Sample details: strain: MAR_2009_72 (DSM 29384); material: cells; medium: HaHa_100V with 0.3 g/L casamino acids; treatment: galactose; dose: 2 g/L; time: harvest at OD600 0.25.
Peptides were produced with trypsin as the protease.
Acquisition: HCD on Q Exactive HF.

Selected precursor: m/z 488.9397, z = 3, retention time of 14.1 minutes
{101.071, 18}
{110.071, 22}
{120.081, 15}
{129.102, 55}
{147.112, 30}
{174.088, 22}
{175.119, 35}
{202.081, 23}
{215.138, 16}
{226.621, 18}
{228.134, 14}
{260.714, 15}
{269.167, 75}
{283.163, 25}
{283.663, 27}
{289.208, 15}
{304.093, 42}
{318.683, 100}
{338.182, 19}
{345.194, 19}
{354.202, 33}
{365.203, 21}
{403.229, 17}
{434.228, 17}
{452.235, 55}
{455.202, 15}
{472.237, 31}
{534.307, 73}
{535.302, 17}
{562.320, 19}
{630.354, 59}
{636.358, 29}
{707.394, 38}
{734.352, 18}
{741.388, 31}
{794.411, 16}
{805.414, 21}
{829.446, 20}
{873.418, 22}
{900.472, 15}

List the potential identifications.
RAHSIAAQGGINAAK 99%

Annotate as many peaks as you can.
147.112 -> y1, 403.229 -> y4, 630.354 -> y7, 829.446 -> y9, 365.203 -> b3, 452.235 -> b4, 226.621 -> b4²⁺, 283.163 -> b5²⁺, 636.358 -> b6, 318.683 -> b6²⁺, 707.394 -> b7, 354.202 -> b7²⁺, 129.102 -> y1-H2O, 741.388 -> y8-NH3, 434.228 -> b4-H2O, 345.194 -> b7-H2O²⁺, 228.134 -> int. IN, 338.182 -> int. HSI, 101.071 -> Q immonium, 110.071 -> H immonium

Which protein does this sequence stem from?
succinate dehydrogenase (SAMN05192540_1253, A0A1H4LBE5, Maribacter dokdonensis), residues 71 to 85; the same sequence is also encoded elsewhere (other genes: 2).

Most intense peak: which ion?
m/z 318.683 corresponds to b6²⁺, i.e. the first 6 residues (RAHSIA), charge 2+.

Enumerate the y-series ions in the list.
y1, y4, y7 and y9.